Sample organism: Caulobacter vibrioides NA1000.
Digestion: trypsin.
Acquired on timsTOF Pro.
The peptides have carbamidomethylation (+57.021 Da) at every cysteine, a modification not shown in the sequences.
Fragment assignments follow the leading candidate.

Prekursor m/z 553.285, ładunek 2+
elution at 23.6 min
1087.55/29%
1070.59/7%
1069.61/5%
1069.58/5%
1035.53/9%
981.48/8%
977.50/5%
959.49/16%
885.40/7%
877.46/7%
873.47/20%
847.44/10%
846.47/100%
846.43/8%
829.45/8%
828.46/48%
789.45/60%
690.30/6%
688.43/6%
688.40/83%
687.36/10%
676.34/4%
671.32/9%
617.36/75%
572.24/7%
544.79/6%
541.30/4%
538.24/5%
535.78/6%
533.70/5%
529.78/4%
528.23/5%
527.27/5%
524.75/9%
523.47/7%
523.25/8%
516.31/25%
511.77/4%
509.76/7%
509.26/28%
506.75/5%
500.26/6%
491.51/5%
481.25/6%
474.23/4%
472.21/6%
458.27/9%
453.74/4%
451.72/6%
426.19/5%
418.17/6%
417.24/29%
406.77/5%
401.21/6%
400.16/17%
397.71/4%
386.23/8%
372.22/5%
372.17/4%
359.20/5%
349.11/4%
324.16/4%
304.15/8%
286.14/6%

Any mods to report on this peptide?
No, nothing to report.

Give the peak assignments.
386.23 y7-18^2; 400.16 b5-18; 417.24 y3; 418.17 b5; 516.31 y4; 572.24 b7-18; 617.36 y5; 671.32 b8-18; 688.40 y6; 789.45 y7; 828.46 y8-18; 829.45 y8-17; 846.47 y8; 959.49 y9-18; 977.50 y9

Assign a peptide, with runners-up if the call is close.
AGMGTATVIER 99%

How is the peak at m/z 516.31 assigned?
The ion at m/z 516.31 is y4, corresponding to the last 4 residues (VIER), charge 1+.

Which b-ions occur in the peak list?
b5.

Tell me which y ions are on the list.
y3, y4, y5, y6, y7, y8 and y9.